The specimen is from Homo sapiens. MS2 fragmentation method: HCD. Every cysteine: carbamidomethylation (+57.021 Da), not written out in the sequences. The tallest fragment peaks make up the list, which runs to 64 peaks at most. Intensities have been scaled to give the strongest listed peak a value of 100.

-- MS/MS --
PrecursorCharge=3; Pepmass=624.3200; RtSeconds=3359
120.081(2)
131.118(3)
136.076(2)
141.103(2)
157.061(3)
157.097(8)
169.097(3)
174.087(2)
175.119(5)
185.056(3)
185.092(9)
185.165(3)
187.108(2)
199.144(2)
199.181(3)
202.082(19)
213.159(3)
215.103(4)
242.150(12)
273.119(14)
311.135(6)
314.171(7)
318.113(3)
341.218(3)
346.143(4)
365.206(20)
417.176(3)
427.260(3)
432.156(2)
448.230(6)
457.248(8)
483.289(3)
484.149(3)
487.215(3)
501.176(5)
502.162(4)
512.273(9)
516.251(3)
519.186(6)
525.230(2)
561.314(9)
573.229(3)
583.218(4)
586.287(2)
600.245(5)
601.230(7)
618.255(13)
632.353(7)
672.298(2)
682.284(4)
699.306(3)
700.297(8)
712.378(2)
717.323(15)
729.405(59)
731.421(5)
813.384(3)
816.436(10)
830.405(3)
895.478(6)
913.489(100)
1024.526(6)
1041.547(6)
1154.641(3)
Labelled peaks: y1 +R = 175.119, y3 +SW = 448.230, y4 +L = 561.314, y5 +A = 632.353, y6 +P = 729.405, y6(2+) = 365.206, y7 +S = 816.436, y8 +P = 913.489, y8(2+) = 457.248, y9 +Q = 1041.547, y10 +L = 1154.641, b2 +SN = 202.082, b3 +A = 273.119, b5 +MD = 519.186, b6 +V = 618.255, b7 +V = 717.323, b8 +L = 830.405, y6-NH3 = 712.378, y8-H2O = 895.478, y9-NH3 = 1024.526, y9-H2O(2+) = 512.273, b2-NH3 = 185.056, b5-H2O = 501.176, b5-NH3 = 502.162, b6-H2O = 600.245, b6-NH3 = 601.230, b7-H2O = 699.306, b7-NH3 = 700.297, b8-NH3 = 813.384, a2 = 174.087, int(PA-CO) = 141.103, int(PS-CO) = 157.097, int(PA) = 169.097, int(PS) = 185.092, int(VL-CO) = 185.165, int(DV-CO) = 187.108, int(VV) = 199.144, int(VL) = 213.159, int(DV) = 215.103, int(LQ) = 242.150, int(DVV) = 314.171, int(AMD) = 318.113, int(VLQ) = 341.218, int(MDV) = 346.143, int(NAMD) = 432.156
Match: SNAMDVVLQPSPALSWR [0.99]
Modified residues: none
Formula: C82H131N23O25S
Monoisotopic mass: 1869.9407 Da
Error: -1.4 ppm
Bond coverage: 13 of 16
Species: Homo sapiens